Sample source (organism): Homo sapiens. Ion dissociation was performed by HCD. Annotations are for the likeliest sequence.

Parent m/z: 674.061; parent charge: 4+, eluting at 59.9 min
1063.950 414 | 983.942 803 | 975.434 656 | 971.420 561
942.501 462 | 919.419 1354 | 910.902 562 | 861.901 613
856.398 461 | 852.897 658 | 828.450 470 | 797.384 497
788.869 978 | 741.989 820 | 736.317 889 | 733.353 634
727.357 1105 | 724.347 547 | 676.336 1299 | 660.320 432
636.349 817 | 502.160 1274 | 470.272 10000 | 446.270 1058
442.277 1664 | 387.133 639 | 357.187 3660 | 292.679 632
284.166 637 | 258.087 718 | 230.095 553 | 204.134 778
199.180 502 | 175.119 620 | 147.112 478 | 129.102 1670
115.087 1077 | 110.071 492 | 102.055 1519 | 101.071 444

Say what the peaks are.
y1 +K = 147.112; y2 +G = 204.134; y4 +NK = 446.270; y8 = 828.450; y9 +N = 942.501; y13++ = 733.353; y14++ +Q = 797.384; y15++ +E = 861.901; y16++ +D = 919.419; y17++ +E = 983.942; y18++ +C[Carbamidomethyl] = 1063.950; y19+++ +P = 741.989; b3 +RAE = 357.187; b4 +I = 470.272; b5++ +P = 284.166; b6 +C[Carbamidomethyl] = 727.357; b7 +E = 856.398; b8 +D = 971.420; y1-H2O = 129.102; y12-NH3++ = 660.320; y13-H2O++ = 724.347; y14-NH3++ = 788.869; y15-H2O++ = 852.897; y16-NH3++ = 910.902; y17-NH3++ = 975.434; a4 = 442.277; internal-PC[Carbamidomethyl]E = 387.133; internal-PC[Carbamidomethyl]ED = 502.160; imm Q = 101.071; imm E = 102.055; imm H = 110.071

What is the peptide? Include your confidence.
- RAEIPC[Carbamidomethyl]EDEQEQEHNGPLDNKGK [99%]

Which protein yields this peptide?
SRSF protein kinase 1 (SRPK1, Q96SB4), residues 450 to 472.